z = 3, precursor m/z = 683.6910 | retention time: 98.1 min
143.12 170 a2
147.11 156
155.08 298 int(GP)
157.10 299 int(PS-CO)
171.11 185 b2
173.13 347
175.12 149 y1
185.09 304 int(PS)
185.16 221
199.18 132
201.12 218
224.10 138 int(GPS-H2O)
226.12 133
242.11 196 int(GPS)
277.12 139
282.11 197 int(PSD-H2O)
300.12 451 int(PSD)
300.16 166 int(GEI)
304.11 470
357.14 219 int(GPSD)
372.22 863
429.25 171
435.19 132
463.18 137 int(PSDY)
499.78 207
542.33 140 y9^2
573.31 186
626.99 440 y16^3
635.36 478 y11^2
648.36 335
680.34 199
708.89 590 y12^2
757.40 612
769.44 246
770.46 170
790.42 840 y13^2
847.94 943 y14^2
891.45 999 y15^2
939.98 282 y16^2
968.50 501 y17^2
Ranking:
#1 LGPSDYFGEIALLMNRPR - 0.99
Modified residues: none; Theoretical neutral mass: 2048.0513 Da; Matched intensity: 62%; From protein: cAMP-dependent protein kinase type I-alpha regulatory subunit (PRKAR1A, P00514); Protein positions: 317-334; Protein's organism: Bos taurus; Neutral mass: 2048.051 Da

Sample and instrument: The origin of the sample is Bos taurus. Recorded for this sample: material: anterior pituitary; treatment: high plane of nutrition; time: 21 weeks of age. Protein cleavage by trypsin. Peptides were fragmented with HCD and the spectra were recorded on Q Exactive HF.